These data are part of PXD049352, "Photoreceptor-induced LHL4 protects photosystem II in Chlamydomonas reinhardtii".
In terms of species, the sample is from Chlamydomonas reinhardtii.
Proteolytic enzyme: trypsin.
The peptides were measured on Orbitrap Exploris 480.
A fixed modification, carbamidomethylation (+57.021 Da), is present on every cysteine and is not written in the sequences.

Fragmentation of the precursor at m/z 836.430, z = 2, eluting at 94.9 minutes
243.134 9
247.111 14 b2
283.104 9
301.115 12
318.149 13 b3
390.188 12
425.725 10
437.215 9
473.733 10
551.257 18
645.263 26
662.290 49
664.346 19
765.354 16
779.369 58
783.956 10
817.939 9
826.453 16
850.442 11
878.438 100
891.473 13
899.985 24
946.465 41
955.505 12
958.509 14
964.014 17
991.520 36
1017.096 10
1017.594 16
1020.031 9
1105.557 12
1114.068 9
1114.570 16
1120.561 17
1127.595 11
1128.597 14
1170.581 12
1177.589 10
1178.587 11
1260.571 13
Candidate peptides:
1. M[+15.9949]VAEVFQVFIM[+15.9949]TPK: 60%
2. none of these: 40%